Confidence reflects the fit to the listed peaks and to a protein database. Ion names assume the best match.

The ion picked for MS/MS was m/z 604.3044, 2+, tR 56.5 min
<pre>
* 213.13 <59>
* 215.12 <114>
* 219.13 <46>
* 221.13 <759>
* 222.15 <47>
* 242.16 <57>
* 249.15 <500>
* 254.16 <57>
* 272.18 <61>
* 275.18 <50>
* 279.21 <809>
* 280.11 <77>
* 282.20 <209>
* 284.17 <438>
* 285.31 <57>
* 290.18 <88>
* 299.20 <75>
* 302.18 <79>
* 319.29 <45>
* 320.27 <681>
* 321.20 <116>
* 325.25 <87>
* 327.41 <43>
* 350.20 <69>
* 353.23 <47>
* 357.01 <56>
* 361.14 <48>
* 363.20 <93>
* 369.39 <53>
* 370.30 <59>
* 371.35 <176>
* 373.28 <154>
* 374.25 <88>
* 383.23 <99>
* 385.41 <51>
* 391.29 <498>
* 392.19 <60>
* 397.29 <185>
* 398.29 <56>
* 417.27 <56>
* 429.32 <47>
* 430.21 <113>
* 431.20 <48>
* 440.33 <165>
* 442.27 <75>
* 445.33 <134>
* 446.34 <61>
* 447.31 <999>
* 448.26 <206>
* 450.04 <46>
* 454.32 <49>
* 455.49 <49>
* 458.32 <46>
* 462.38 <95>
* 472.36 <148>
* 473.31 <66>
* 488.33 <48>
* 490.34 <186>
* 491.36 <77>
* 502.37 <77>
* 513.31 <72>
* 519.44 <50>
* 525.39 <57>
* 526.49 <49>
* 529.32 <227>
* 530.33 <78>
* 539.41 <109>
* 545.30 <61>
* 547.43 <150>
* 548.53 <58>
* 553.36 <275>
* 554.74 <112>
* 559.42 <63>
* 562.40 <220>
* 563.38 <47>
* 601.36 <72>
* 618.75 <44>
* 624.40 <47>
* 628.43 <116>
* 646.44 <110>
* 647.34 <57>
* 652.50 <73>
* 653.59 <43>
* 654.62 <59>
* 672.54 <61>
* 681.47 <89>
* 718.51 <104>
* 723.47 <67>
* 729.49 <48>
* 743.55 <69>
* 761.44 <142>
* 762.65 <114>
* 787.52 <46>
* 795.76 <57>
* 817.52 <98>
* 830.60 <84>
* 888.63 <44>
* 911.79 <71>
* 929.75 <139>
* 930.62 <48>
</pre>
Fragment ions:
y2 +IM[+15.9949] 279.21
y3 +A 350.20
y4 +P 447.31
y5 +D 562.40
y7 +GV 718.51
y8 +V 817.52
y9 +A 888.63
b2 +TF 249.15
b3 +A 320.27
b4 +A 391.29
b5 +V 490.34
b6 +G 547.43
b7 +V 646.44
b8 +D 761.44
y4-H2O 429.32
b3-H2O 302.18
b4-H2O 373.28
b5-H2O 472.36
b6-H2O 529.32
b7-H2O 628.43
b8-H2O 743.55
a2 221.13
a4 363.20
a5 462.38
b4 isotope 392.19
y4 isotope 448.26
b5 isotope 491.36
b6-H2O isotope 530.33
b6 isotope 548.53
y5 isotope 563.38
b7 isotope 647.34
Possible sequences:
- TFAAVGVDPAIM[+15.9949] - almost certain, 99%
PTMs: oxidation on M12 | Chemical formula: C54H86N12O17S | Precursor mass error: -1.0 ppm | Bond coverage: 9 of 11 | Protein: 3-ketoacyl-CoA thiolase 2, peroxisomal (PED1, Q56WD9) | Residues: 322-333 | Protein's organism: Arabidopsis thaliana | Stretches of unproven order: T1-F2, I11-M12

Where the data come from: The biological material was derived from Arabidopsis thaliana. Recorded for this sample: genotype: DCS4 overexpression (Flag tag); treatment: immunoprecipitation bait DCS4 (Flag tag). Cleavage enzyme: trypsin. Note that the data were acquired on Orbitrap Fusion with HCD fragmentation. Low-resolution MS/MS; allow 0.5 m/z on fragment masses.